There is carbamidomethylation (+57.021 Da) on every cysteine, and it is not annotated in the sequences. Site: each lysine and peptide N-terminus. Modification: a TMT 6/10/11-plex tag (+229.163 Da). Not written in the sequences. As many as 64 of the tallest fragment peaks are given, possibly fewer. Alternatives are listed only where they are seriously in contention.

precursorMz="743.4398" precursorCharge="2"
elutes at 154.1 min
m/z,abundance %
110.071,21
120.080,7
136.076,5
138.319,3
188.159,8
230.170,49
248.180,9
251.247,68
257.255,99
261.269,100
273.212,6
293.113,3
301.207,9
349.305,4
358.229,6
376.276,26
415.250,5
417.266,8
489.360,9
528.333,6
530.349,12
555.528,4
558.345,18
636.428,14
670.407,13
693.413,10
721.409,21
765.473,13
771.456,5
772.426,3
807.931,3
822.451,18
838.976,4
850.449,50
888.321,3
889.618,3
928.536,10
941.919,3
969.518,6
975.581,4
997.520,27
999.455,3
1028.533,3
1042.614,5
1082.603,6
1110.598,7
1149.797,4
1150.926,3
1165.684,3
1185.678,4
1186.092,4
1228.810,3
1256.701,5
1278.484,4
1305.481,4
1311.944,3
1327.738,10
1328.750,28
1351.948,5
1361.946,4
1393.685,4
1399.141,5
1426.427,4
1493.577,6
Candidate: AGSLYEFIK (0.99)
Chemical formula: C65[13C]8H114N12[15N]2O18
Precursor mass error: +0.4 ppm
Backbone bonds with an ion: 7 of 8
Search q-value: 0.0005
Measured neutral mass: 1484.865 Da
Order taken from the database: S3-L4
Matched peaks:
850.449 b6
230.170 cleaved tag
997.520 b7
376.276 y1
721.409 b5
822.451 a6
558.345 b4
636.428 y3
765.473 y4
530.349 a4
693.413 a5
928.536 y5
489.360 y2
301.207 b1
417.266 a3
1110.598 b8
120.080 F immonium
1082.603 a8
358.229 b2
273.212 a1
136.076 Y immonium
1185.678 y8

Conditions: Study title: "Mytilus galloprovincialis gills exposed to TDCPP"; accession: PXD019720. Sample: Mytilus galloprovincialis. Mediterranean mussels were exposed for 7 and 28 days to seawater (control), an acetone solvent control, or 10 µg/L of the flame retardant TDCPP, and their gill proteomes were compared. Gill protein pools from the six treatments were labelled with TMT 6-plex, with one pool per treatment in each of three multiplexed experiments. Each experiment was split into eight high-pH reversed-phase fractions. Sample conditions: run type: fraction series; material: gills; mixed conditions: control, solvent control (acetone) and TDCPP 10 µg/L at 7 and 28 days; extract: high pH reversed-phase peptide fraction; fraction: fraction 6. Protein digestion was performed with trypsin. The instrument in this experiment was LTQ Orbitrap Elite.